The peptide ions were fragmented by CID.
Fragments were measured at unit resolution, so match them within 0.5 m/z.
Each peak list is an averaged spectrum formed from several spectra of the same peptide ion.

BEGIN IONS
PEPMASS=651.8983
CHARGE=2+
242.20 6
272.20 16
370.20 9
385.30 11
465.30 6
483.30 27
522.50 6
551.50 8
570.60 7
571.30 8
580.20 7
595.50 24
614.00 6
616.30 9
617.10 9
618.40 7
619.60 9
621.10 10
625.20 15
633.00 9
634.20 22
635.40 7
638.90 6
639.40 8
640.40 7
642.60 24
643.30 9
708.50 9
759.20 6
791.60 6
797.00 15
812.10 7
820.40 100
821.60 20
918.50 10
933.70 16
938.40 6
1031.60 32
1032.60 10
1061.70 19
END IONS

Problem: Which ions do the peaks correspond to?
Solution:
- 272.20: y_2 +PR
- 385.30: y_3 +I
- 595.50: y_5 +PI
- 820.40: y_7 +PQ
- 933.70: y_8 +L
- 1061.70: y_9 +Q
- 242.20: b_2 +LQ
- 370.20: b_3 +Q
- 483.30: b_4 +L
- 580.20: b_5 +P
- 708.50: b_6 +Q
- 918.50: b_8 +PI
- 1031.60: b_9 +I
- 465.30: b_4-18
- 821.60: y_7 iso1
- 1032.60: b_9 iso1

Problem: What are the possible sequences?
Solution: LQQLPQPIIPR (very strong)

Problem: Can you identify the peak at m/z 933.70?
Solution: The m/z 933.70 peak is y_8, meaning the last 8 residues (LPQPIIPR), charge 1+.

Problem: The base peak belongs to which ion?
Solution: The peak at m/z 820.40 is the ion y_7, which here means the last 7 residues (PQPIIPR), charge 1+.